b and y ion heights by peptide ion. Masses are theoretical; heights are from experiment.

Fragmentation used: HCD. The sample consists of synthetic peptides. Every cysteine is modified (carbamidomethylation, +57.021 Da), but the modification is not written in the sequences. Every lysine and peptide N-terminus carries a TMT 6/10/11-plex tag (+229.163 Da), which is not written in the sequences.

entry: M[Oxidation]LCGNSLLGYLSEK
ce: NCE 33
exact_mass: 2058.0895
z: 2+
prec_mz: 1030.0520
Mz: [376.276,377.206,490.290,505.318,592.350,650.320,705.434,707.342,821.385,868.498,908.417,925.519,1038.603,1134.585,1151.687,1191.606,1238.719,1352.762,1354.670,1409.784,1467.754,1569.814,1682.898]
rel: [100.00,39.99,17.00,33.01,75.00,10.00,41.99,5.00,10.00,22.00,9.00,79.00,39.99,14.00,14.00,3.00,12.00,5.00,5.00,16.00,5.00,10.00,8.00]
ion: ["y1","b1","b2","y2","y3","b3","y4","b4","b5","y5","b6","y6","y7","b8","y8","b9","y9","y10","b10","y11","b11","y12","y13"]

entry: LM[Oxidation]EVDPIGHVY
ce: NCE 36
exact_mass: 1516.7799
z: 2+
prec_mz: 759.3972
Mz: [182.081,281.150,343.254,418.208,475.230,490.290,619.332,668.860,685.367,718.401,800.394,833.428,930.480,1043.564,1100.586]
rel: [1.22,2.44,10.97,8.54,7.32,6.10,20.73,1.22,10.97,15.86,1.22,100.00,12.19,23.17,53.66]
ion: ["y1","y2","b1","y3","y4","b2","b3","b10^2","y6","b4","y7","b5","b6","b7","b8"]

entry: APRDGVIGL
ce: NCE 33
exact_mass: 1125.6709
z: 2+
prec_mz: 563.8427
Mz: [132.102,189.123,301.207,302.207,335.198,363.708,413.243,413.743,458.297,469.785,498.295,554.361,669.388,825.478,826.478,938.562,995.584]
rel: [9.00,31.01,32.01,17.00,100.00,6.00,15.00,5.00,1.00,42.99,30.00,2.00,2.00,5.00,20.00,5.00,2.00]
ion: ["y1","y2","b1","y3","b4^2","b5^2","b6^2","y8^2","y5","b7^2","b8^2","b3","b4","b6","y8","b7","b8"]